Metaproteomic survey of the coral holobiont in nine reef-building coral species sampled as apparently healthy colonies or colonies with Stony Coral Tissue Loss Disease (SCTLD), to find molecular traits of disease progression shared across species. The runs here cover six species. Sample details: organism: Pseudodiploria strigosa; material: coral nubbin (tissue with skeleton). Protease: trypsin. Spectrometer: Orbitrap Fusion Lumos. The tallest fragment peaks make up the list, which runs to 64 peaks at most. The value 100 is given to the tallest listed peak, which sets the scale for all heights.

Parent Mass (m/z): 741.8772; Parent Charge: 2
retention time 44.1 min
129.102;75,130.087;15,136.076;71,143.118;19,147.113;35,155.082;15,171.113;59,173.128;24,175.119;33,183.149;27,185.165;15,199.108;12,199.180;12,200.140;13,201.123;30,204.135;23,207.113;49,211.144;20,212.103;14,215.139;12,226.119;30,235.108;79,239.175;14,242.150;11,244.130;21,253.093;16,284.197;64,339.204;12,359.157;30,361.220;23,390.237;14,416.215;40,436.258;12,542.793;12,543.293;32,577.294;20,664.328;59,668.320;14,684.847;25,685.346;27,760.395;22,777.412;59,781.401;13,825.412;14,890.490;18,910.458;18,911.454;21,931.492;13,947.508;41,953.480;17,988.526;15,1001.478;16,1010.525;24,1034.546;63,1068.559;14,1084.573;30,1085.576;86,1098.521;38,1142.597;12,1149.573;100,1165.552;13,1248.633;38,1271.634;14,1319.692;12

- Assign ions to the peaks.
  y1 175.12, y3 361.22, y5 577.29, y6 664.33, y7 777.41, y8 890.49, y9 947.51, y10 1034.55, y11 1149.57, y12 1248.63, y13 1319.69, b2 235.11, y7-NH3 760.40, a2 207.11, int(GLL) 284.20, int(VDSG) 359.16, immonium Y 136.08

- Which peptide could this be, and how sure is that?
  YAVDSGLLSTDVSR 99%

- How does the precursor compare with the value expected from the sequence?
  The theoretical m/z is 741.8754, which gives an error of +2.5 ppm.

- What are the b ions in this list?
  b2.